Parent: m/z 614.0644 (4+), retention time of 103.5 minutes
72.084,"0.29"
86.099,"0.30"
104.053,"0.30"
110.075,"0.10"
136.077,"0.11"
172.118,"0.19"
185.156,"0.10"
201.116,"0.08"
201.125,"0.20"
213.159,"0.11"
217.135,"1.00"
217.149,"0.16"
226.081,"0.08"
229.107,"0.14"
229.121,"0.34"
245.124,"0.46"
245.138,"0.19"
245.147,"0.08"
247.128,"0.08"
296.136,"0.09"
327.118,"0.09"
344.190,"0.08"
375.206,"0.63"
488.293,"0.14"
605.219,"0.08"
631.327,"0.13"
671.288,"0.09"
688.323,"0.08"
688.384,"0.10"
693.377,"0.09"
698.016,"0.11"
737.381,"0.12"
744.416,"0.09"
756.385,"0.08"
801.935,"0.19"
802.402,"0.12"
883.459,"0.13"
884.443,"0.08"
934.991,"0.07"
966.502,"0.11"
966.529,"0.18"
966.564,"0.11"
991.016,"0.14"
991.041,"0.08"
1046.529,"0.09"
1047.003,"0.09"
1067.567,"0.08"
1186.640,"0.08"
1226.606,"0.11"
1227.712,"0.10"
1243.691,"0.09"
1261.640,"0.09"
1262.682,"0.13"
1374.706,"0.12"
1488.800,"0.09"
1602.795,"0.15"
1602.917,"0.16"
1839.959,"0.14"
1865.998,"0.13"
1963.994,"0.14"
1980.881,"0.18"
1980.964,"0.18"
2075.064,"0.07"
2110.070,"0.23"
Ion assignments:
y3 375.206
y4 488.293
y6 756.385
y8 966.529
y9 1067.567
y11 1261.640
y11(2+) 631.327
y12 1374.706
y13(2+) 744.416
y14 1602.795
y14(2+) 801.935
y15(2+) 883.459
y17 1980.964
y17(2+) 991.016
y18 2110.070
b2 245.138
b3 344.190
b6 688.323
y10-H2O 1186.640
y11-H2O 1243.691
y17-NH3 1963.994
y18-H2O(2+) 1046.529
y18-NH3(2+) 1047.003
b6-NH3 671.288
a2 217.135
internal VE-CO 201.125
internal LV 213.159
internal VE 229.121
internal GHT 296.136
imm M 104.053
imm Y 136.077
Best hit: MLVENTYDLIGHTPLMHLPMK, 99%
Elemental formula: C110H177N27O30S3; Calculated mass: 2452.2317 Da; Intensity explained: 57%; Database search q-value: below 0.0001; Protein: cysteine synthase (Lreu_1553, A5VLS2); Residues: 1-21; Precursor neutral mass: 2452.228 Da; Residues the ladder does not order: M1-L2, N5-T6, G11-H12, P14-L15, M16-H17, P19-K21

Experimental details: Sample details: organism: Lactobacillus reuteri; strain: ATCC 23272; material: cell pellet; time: 60 h growth; medium: MRS broth, anaerobic. Enzymatic digestion was performed using trypsin. Measured on TripleTOF 5600.